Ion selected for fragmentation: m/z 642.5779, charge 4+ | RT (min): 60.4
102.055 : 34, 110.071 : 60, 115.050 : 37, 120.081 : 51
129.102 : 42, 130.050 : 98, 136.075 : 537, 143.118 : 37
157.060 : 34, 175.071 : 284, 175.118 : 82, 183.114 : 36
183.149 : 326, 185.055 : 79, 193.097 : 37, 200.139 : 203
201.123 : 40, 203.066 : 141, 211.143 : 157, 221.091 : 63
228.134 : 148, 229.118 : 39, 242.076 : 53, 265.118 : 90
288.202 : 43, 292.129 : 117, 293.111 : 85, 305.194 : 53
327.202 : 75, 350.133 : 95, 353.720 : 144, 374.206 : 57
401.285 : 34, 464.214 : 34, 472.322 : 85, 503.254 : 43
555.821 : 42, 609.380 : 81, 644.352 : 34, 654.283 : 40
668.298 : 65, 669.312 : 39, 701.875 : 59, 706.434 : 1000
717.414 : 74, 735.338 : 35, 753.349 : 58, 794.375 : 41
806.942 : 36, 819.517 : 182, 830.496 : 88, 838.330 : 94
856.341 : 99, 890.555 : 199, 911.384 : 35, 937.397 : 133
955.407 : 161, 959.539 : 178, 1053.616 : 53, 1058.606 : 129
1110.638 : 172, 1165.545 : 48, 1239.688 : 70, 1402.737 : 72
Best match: DSGDGVSHTVPIYEGYALPHAIIR (confidence 0.50); DSGDGVSHTVPIYEGYALPHAILR (confidence 0.50)
These differ only by I and L, which have the same mass.
Peak identities (best match): 175.118 y1+, 288.202 y2+, 401.285 y3+, 472.322 y4+, 609.380 y5+, 305.194 y5++, 706.434 y6+, 353.720 y6++, 819.517 y7+, 890.555 y8+, 1053.616 y9+, 1110.638 y10+, 555.821 y10++, 1239.688 y11+, 1402.737 y12+, 701.875 y12++, 806.942 y14++, 203.066 b2+, 856.341 b9+, 955.407 b10+, 1165.545 b12+, 185.055 b2-H2O+, 242.076 b3-H2O+, 838.330 b9-H2O+, 937.397 b10-H2O+, 175.071 a2+, 183.114 TV-H2O internal, 183.149 PI-CO internal, 193.097 GY-CO internal, 201.123 TV internal, 211.143 PI internal, 221.091 GY internal, 265.118 YE-CO internal, 292.129 GYA internal, 293.111 YE internal, 350.133 YEG internal, 374.206 PIY internal, 102.055 immonium E, 110.071 immonium H, 136.075 immonium Y

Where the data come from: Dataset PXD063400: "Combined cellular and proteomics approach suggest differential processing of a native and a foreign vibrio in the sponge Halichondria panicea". Sponge cells dissociated in Ca/Mg-free seawater with EDTA, lysed in urea/Triton buffer, SP3 clean-up, reduction/alkylation, trypsin/Lys-C digestion, C18 tip desalting; label-free LC-MS/MS on Q Exactive Plus, data-dependent acquisition. Sample details: organism: Halichondria panicea; material: dissociated sponge cells. The sample was digested using trypsin. Run on Q Exactive Plus, fragmented with HCD.